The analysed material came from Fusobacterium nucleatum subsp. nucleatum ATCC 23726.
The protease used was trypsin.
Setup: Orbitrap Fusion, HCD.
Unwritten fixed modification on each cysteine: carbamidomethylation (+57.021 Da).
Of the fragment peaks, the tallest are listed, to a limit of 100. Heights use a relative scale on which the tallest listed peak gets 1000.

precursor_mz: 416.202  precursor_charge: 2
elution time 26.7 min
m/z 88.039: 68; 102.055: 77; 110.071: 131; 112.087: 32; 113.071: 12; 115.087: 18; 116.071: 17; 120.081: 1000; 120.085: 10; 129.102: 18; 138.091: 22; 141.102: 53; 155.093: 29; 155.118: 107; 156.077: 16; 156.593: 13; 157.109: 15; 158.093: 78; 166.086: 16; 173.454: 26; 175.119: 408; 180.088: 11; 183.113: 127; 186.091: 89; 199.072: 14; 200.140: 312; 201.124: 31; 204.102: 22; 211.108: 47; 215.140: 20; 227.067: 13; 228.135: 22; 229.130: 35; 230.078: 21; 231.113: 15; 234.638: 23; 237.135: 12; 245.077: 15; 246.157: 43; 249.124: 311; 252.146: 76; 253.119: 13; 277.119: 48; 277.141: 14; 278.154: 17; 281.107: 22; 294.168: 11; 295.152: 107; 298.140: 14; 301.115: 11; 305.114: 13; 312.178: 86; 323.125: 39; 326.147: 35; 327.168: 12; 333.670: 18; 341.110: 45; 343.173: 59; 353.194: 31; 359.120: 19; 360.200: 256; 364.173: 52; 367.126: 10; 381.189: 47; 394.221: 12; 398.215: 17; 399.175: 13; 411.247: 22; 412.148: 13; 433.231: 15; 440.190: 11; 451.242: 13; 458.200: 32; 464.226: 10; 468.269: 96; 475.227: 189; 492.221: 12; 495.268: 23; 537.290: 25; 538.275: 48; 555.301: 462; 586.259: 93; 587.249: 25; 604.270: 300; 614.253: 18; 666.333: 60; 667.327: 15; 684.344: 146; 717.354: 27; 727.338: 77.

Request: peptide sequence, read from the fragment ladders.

The precursor sits at m/z 416.202 with charge 2+, so the neutral mass is 830.389 Da.

The y ladder begins at 19.018 (water plus a proton) and is read from the C-terminus:
y1 175.119: +156.101 = R
y2 246.157: +71.038 = A
y3 360.200: +114.043 = N
y4 475.227: +115.027 = D
y5 604.270: +129.043 = E
y6 717.354: +113.084 = L/I
Step from the final y ion to the whole peptide (MH+): 114.04 = N

The peptide assignment is NLEDNAR, for which the calculated mass is 830.388 Da. Telling L from I takes more than these masses.

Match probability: 99%
Ions assigned:
immonium D: 88.039
immonium E: 102.055
immonium R-NH3: 112.087
y1-H2O: 157.109
y1-NH3: 158.093
y1: 175.119
a2: 200.140
b2-NH3: 211.108
b2: 228.135
y2-NH3: 229.130
y2: 246.157
internal DNA: 301.115
internal EDN-H2O: 341.110
y3-NH3: 343.173
internal EDN: 359.120
y3: 360.200
y4-NH3: 458.200
y4: 475.227
y5-H2O: 586.259
y5-NH3: 587.249
y5: 604.270
y6: 717.354